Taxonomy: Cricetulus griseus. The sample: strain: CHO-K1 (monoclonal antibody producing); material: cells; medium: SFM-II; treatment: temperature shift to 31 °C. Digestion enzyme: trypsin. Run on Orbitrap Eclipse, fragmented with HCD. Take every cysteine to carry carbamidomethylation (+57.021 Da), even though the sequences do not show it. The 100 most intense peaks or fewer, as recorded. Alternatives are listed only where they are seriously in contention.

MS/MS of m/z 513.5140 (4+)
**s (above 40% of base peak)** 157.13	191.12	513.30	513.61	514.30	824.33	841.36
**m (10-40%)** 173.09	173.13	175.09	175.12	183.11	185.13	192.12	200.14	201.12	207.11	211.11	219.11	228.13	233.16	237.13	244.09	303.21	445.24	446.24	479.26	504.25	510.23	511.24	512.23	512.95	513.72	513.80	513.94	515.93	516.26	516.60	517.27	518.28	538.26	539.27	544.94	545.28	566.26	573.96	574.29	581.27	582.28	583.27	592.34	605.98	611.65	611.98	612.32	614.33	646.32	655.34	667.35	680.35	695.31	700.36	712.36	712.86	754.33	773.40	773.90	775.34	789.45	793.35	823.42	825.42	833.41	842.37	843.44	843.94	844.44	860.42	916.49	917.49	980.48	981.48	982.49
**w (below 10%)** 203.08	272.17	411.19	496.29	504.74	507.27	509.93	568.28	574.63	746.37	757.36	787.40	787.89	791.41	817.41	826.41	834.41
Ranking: {"AFLSSPDHVNRPINGNGKQ": "probable, 85%"}
Mods: none
Chemical formula: C88H139N29O28
Theoretical neutral mass: 2050.0344 Da
Precursor error: -3.7 ppm
Cleavages seen: 6 of 18
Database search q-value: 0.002
Residues the ladder does not order: A1-F2, L3-S4, P6-D7, H8-G15, G17-Q19
Ions assigned: y4 at 446.24, y12^2 at 667.35, y12^3 at 445.24, y14^2 +PD at 773.40, y14^3 at 515.93, y15^3 +S at 544.94, y17^3 +LS at 611.65, b2 +AF at 219.11, b16^2 at 860.42, b16^3 at 573.96, a2 at 191.12, a2 iso1 at 192.12, y14^3 iso1 at 516.26, y14^3 iso2 at 516.60, y15^3 iso1 at 545.28, b16^3 iso1 at 574.29, y17^3 iso1 at 611.98, y17^3 iso2 at 612.32, y14^2 iso1 at 773.90
Likely co-fragmented peptide: HEVLLISAEQDKR, charge 3, m/z 513.28; its peaks: y1 at 175.12, y2 at 303.21, b4 at 479.26, b5 at 592.34, y6 at 746.37, y7 at 833.41